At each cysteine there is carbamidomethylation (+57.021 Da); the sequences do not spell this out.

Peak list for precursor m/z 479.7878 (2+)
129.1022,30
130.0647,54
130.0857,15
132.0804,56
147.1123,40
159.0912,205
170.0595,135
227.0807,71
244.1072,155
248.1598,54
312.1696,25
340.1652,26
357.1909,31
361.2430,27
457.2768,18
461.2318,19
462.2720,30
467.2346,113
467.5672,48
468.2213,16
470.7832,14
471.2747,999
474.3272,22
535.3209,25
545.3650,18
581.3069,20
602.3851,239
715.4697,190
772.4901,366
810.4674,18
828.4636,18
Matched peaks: 147.1123 = y1 +K; 248.1598 = y2 +T; 361.2430 = y3 +L; 474.3272 = y4 +L; 545.3650 = y5 +A; 602.3851 = y6 +G; 715.4697 = y7 +L; 772.4901 = y8 +G; 244.1072 = b2 +WG; 357.1909 = b3 +L; 129.1022 = y1-H2O; 130.0857 = y1-NH3; 467.2346 = b5-H2O; 470.7832 = prec-H2O 2+; 471.2747 = prec-NH3 2+; 159.0912 = immonium W
Best hit: WGLGALLTK
Certainty: high, 99%
Chemical formula: C46H75N11O11 | Monoisotopic mass: 957.5648 Da | Mass error: -3.9 ppm | Explained intensity: 81% | Cleavages seen: 8 of 8 | Source protein: 4'-phosphopantetheine phosphatase (PANK4, Q9NVE7) | Residues whose order the peaks leave open: none

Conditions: The sample was prepared from Homo sapiens. Fragmentation mode: HCD.